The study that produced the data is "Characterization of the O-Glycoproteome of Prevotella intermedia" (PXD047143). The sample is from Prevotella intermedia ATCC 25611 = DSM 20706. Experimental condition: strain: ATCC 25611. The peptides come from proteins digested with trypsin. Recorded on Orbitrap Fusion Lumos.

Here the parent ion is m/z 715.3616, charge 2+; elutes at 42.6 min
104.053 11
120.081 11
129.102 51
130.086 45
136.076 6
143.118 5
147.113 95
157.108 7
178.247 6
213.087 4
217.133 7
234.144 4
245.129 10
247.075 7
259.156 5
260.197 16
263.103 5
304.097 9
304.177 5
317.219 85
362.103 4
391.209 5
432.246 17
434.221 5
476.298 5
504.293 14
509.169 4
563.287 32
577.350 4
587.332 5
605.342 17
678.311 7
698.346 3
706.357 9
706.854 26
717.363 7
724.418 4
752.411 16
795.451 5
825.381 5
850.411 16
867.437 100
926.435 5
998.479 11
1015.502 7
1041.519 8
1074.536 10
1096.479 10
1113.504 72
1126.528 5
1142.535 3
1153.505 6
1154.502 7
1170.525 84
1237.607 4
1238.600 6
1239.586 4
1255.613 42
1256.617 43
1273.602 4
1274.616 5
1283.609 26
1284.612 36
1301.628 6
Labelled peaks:
m/z 147.113: y1
m/z 260.197: y2
m/z 317.219: y3
m/z 432.246: y4
m/z 563.287: y5
m/z 678.311: y6
m/z 825.381: y7
m/z 926.435: y8
m/z 1273.602: y11
m/z 304.177: b2
m/z 391.209: b3
m/z 504.293: b4
m/z 605.342: b5
m/z 752.411: b6
m/z 867.437: b7
m/z 434.221: b7++
m/z 998.479: b8
m/z 1113.504: b9
m/z 1170.525: b10
m/z 1283.609: b11
m/z 129.102: y1-H2O
m/z 130.086: y1-NH3
m/z 1255.613: y11-H2O
m/z 587.332: b5-H2O
m/z 850.411: b7-NH3
m/z 1096.479: b9-NH3
m/z 1153.505: b10-NH3
m/z 476.298: a4
m/z 724.418: a6
m/z 1142.535: a10
m/z 706.357: p-H2O++
m/z 706.854: p-NH3++
m/z 247.075: internal DM
m/z 263.103: internal FD
m/z 304.097: internal MDG
m/z 362.103: internal DMD
m/z 509.169: internal FDMD
m/z 104.053: Imm-M
m/z 120.081: Imm-F
m/z 1154.502: b10-NH3 isotope
m/z 1256.617: y11-H2O isotope
m/z 1274.616: y11 isotope
m/z 1284.612: b11 isotope
Possible identities: {"RFSLTFDMDGLK": "99%"}
Bond coverage: 11 of 11
Observed mass: 1428.709 Da
Peptide ends: one end was not made by the enzyme
Residues the ladder does not order: none